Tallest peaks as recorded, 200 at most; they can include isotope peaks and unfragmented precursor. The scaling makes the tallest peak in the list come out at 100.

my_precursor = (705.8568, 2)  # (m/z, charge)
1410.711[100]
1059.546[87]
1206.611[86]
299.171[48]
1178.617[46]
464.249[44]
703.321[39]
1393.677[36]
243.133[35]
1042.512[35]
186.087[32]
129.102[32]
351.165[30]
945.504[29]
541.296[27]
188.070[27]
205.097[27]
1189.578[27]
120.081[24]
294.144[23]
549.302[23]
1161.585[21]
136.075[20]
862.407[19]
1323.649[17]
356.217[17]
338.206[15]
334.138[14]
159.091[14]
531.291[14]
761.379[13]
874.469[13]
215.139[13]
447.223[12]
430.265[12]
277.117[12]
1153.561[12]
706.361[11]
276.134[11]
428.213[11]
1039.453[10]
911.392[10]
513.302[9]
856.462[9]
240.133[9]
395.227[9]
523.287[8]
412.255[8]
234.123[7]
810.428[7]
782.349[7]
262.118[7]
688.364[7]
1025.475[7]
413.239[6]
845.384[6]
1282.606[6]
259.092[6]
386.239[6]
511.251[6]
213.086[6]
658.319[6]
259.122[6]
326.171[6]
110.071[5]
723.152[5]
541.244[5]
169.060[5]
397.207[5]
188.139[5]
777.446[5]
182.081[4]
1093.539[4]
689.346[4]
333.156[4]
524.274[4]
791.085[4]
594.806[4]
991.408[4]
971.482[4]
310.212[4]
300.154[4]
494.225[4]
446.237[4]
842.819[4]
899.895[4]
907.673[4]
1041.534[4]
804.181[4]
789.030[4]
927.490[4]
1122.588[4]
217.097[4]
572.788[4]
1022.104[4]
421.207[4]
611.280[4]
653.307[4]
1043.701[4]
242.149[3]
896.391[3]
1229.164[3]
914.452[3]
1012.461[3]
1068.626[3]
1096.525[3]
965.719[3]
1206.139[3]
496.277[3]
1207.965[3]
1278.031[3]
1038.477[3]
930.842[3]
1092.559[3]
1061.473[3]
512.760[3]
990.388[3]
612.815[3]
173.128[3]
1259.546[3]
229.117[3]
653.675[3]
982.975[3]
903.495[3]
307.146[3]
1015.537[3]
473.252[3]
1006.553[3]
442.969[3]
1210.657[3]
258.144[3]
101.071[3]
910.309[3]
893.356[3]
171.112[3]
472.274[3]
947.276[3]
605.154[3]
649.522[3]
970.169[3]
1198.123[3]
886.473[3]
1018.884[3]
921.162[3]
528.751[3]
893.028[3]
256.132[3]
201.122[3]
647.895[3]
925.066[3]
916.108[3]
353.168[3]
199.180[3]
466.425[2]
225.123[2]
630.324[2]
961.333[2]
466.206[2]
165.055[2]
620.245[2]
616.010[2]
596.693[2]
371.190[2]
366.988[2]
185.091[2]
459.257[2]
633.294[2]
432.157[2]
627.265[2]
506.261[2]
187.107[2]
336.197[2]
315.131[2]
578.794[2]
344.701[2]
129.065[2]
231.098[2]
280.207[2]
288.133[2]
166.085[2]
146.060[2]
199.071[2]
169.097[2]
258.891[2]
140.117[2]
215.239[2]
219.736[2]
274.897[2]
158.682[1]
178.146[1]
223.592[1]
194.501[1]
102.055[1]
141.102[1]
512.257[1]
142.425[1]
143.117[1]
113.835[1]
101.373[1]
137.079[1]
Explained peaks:
102.055 immonium E
120.081 immonium F
136.075 immonium Y
137.079 immonium Y iso1
159.091 immonium W
205.097 y1
240.133 b2-H2O
258.144 b2
299.171 internal LAN
300.154 internal DLA
326.171 internal PDL
333.156 internal ANF
386.239 b3
397.207 internal PDLA
421.207 internal EKY
446.237 internal LANF
464.249 b8-H2O^2
466.206 y3
473.252 b8^2
511.251 internal PDLAN
512.257 internal PDLAN iso1
531.291 b4-H2O
549.302 b4
594.806 b10-H2O^2
658.319 internal PDLANF
761.379 b6
845.384 y7-NH3
856.462 b7-H2O
862.407 y7
874.469 b7
927.490 b8-H2O
945.504 b8
1025.475 y8
1041.534 b9-H2O
1042.512 b9-NH3
1059.546 b9
1153.561 y9
1178.617 a10
1189.578 b10-NH3
1206.611 b10
1282.606 y10
1410.711 prec
Leading candidate: KEKYPDLANFW
Confidence: 99%
Molecular formula: C68H95N15O18
Intensity explained: 47%
Cleavages seen: 9 of 10
Organism: Homo sapiens
Neutral mass: 1409.699 Da
Order taken from the database: P5-D6

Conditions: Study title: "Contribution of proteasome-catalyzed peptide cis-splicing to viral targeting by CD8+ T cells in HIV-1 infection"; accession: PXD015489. The sample material stems from Homo sapiens. Sample details: strain: C8166; material: T cell line cells; treatment: uninfected; extract: HLA class I-bound peptides (W6/32 immunoprecipitation). No protease was added before measurement. Acquired on Orbitrap Fusion Lumos.